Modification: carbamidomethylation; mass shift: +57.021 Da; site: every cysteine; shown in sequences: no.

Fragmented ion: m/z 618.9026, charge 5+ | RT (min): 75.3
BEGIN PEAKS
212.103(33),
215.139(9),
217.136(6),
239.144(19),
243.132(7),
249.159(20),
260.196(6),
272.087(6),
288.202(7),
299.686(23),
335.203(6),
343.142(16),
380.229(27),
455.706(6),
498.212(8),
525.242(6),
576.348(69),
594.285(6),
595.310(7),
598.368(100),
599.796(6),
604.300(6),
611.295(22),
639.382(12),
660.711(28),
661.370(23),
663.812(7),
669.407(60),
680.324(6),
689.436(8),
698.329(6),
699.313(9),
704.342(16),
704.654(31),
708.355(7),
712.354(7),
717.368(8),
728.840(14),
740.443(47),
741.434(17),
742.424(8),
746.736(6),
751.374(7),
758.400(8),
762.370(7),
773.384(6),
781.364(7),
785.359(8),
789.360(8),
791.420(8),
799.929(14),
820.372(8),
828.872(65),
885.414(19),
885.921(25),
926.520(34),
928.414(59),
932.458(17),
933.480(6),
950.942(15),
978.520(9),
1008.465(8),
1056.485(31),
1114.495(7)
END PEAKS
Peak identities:
- y2 +LK, 260.196
- y7, 932.458
- y11^2, 663.812
- y13^2 +NE, 785.359
- y14^2 +S, 828.872
- y15^2 +L, 885.414
- y16^2 +M, 950.942
- y18^2 +PN, 1056.485
- y18^3, 704.654
- b4, 380.229
- b5^2 +P, 239.144
- b6 +V, 576.348
- b7 +L, 689.436
- b10 +SSD, 978.520
- b12^2 +PN, 595.310
- b14^2 +ML, 717.368
- y14-NH3^2, 820.372
- int. PNM, 343.142
- y15^2 13C, 885.921
Top hit: KPGPPVLSSDPNMLSNEEAGHHFEQMLK as its M+1 isotope
Match confidence: probable
Modified residues: none
Formula: C134H209N37O43S2
Theoretical neutral mass: 3088.4746 Da
Share of listed intensity explained: 35%
Cleavages seen: 12 of 27
Protein match: Nuclear pore complex protein Nup155 (NUP155, O75694)
Position in protein: 998-1025
Protein's organism: Homo sapiens
Residues whose order the peaks leave open: K1-P4, S8-D10, P11-N12, N16-E17, E18-H21, H22-M26, L27-K28

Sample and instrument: The analysed material came from Homo sapiens. Sample conditions: material: colon mucosal biopsy (sigmoid colon); clinical group: healthy; treatment: formalin-fixed paraffin-embedded; time: 0 min before stabilization; method: label-free nanoLC-MS/MS, Q Exactive Plus, positive HCD. The digesting enzyme was trypsin. Peptide fragmentation: HCD.